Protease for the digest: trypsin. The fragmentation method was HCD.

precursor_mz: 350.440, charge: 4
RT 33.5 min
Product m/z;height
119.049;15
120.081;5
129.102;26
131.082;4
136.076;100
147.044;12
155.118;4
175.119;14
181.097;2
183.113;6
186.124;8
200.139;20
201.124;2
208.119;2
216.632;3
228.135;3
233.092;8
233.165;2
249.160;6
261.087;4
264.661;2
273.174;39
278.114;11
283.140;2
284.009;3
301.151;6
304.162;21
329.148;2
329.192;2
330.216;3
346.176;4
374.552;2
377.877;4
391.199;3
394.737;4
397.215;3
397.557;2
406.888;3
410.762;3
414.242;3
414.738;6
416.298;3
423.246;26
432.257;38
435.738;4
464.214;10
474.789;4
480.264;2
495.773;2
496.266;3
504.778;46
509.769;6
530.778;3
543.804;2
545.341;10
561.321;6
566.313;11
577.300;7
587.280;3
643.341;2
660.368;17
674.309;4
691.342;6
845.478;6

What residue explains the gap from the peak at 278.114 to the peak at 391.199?
The match is leucine or isoleucine (L/I): gap 113.085, residue mass 113.084.

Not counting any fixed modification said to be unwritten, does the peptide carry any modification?
Nope.

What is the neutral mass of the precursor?
1397.731 Da, found by subtracting 1.00728 from the m/z and multiplying the difference by 4.

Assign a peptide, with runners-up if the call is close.
1. YNLYGKDIKER	99%

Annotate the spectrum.
immonium Y 136.076
y8²⁺ 504.778
y4²⁺ 273.174
y3 432.257
y7²⁺ 423.246
y2 304.162
int NL-CO 200.139
y5 660.368
y1 175.119
b2 278.114
int YGKD 464.214
y4 545.341
int GK 186.124
int GKD 301.151
y9²⁺ 561.321
y7 845.478
y6²⁺ 394.737
b2-NH3 261.087
int NL 228.135
y3²⁺ 216.632
y3-H2O 414.242
y8-NH3²⁺ 496.266
b3 391.199
y8-H2O²⁺ 495.773
y3-NH3²⁺ 208.119
y9³⁺ 374.552
y5-NH3 643.341
y4-NH3²⁺ 264.661

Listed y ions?
y1, y2, y3, y4, y5, y6, y7, y8 and y9.

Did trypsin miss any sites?
Yes; the enzyme missed 2, after K6 and K9.

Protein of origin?
Glutathione S-transferase A1 (GSTA1, P08263), residues 79 to 89 (shared; other genes: 1).

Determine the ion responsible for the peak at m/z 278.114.
The ion observed at m/z 278.114 is b2. It represents the first 2 residues (YN), charge 1+.